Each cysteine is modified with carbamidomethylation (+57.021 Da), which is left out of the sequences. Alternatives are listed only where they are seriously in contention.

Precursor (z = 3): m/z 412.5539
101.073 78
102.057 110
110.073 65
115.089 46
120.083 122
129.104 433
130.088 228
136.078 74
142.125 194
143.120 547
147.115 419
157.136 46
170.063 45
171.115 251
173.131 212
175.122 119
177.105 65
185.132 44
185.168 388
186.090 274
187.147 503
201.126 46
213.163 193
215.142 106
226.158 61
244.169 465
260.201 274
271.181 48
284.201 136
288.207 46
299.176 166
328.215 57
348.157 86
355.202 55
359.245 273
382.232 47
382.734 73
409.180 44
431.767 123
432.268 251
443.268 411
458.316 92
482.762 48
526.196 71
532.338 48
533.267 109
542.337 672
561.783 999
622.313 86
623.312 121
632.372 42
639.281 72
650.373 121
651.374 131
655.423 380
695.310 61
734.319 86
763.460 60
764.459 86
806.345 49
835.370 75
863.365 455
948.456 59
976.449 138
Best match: IGFRDEEEIK, good
Mods: none
Formula: C54H86N14O19
Theoretical neutral mass: 1234.6194 Da
Precursor mass error: +16.6 ppm
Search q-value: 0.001
Order not fixed by the main ion series: F3-E8
Peak assignments:
- 147.12: y1+
- 260.20: y2+
- 533.27: y8++
- 561.78: y9++
- 171.12: b2+
- 976.45: b8+
- 129.10: y1-H2O+
- 130.09: y1-NH3+
- 143.12: a2+
- 948.46: a8+
- 102.06: E immonium
- 120.08: F immonium

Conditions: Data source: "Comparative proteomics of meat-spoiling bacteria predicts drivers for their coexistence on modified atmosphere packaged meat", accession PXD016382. Conditions of this sample: material: bacterial cells; medium: meat simulation medium; time: exponential growth phase. Proteins were subjected to digestion with trypsin. MS2 spectra: HCD, acquired on Q Exactive HF-X.